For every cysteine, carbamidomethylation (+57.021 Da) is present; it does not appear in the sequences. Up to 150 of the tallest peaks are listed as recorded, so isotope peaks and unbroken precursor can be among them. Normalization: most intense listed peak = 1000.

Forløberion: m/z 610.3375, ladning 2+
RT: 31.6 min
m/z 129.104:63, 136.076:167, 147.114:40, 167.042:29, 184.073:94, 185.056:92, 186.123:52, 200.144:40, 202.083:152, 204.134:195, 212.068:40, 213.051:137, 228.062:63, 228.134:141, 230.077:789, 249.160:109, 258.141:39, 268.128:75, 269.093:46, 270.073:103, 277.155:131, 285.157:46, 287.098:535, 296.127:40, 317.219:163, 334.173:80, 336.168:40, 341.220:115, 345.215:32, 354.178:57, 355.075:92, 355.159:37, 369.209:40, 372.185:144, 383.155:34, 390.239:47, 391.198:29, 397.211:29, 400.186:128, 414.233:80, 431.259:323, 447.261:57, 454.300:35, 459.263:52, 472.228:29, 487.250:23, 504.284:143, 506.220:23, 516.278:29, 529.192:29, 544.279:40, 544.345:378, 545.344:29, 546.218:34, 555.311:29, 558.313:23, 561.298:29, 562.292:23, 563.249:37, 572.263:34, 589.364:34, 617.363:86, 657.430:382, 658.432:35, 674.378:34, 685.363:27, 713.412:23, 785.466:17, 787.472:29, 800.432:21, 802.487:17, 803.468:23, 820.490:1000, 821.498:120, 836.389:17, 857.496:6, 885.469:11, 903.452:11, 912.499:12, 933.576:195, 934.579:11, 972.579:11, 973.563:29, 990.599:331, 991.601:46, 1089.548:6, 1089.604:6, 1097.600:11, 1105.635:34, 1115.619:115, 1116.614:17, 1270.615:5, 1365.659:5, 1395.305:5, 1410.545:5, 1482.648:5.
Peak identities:
mz,ion
147.114,y1 +K
204.134,y2 +G
317.219,y3 +L
431.259,y4 +N
544.345,y5 +I
657.430,y6 +I
820.490,y7 +Y
933.576,y8 +I
990.599,y9 +G
1105.635,y10 +D
230.077,b2 +ND
287.098,b3 +G
400.186,b4 +I
563.249,b5 +Y
903.452,b8 +IIN
129.104,y1-H2O
186.123,y2-H2O
414.233,y4-NH3
803.468,y7-NH3
973.563,y9-NH3
212.068,b2-H2O
213.051,b2-NH3
269.093,b3-H2O
270.073,b3-NH3
383.155,b4-NH3
546.218,b5-NH3
202.083,a2
372.185,a4
228.134,IN internal
249.160,IY-CO internal
277.155,IY internal
285.157,NLG internal
341.220,IIN internal
390.239,IYI internal
447.261,GIYI internal
454.300,IINL internal
504.284,YIIN internal
136.076,immonium Y
545.344,y5 isotope
658.432,y6 isotope
821.498,y7 isotope
934.579,y8 isotope
991.601,y9 isotope
Possible peptides: {"NDGIYIINLGK": "99%"}
Modifications: none; Theoretical neutral mass: 1218.6608 Da; Error: -0.3 ppm; Backbone bonds with an ion: 10 of 10

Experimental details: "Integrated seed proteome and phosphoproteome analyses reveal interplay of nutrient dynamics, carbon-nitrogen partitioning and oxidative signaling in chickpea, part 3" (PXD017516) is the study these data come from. The biological material was derived from Cicer arietinum. Enzyme used for proteolysis: trypsin. Measurements were performed with TripleTOF 6600 as the instrument.